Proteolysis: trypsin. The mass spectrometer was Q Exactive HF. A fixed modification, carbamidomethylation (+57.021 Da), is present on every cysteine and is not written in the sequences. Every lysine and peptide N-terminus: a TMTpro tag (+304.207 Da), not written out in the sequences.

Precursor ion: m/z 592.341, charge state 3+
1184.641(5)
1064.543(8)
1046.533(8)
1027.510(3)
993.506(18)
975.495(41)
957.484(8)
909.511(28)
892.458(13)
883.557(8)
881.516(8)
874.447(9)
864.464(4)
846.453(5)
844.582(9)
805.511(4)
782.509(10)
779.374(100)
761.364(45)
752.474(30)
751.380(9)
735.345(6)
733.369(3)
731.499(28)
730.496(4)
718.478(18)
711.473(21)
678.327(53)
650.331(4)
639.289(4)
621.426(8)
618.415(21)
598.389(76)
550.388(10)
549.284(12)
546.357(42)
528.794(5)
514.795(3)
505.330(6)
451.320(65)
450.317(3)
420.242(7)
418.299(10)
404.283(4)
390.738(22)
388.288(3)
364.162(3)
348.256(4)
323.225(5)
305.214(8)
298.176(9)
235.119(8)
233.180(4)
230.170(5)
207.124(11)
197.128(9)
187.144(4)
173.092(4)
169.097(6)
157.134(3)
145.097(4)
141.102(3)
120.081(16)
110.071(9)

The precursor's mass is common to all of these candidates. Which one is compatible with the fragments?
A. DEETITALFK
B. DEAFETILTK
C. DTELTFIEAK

Choice A, DEETITALFK. Number of matched b and y ions: 12 for A, 3 for B and 4 for C.

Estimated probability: 99%
Assigned peaks:
120.081	F immonium
145.097	int. TA-CO
173.092	int. TA
305.214	cleaved tag
420.242	b1
451.320	y1
549.284	b2
598.389	y2
650.331	a3
678.327	b3
711.473	y3
751.380	a4
761.364	b4-H2O
779.374	b4
782.509	y4
864.464	a5
874.447	b5-H2O
883.557	y5
892.458	b5
975.495	b6-H2O
993.506	b6
1046.533	b7-H2O
1064.543	b7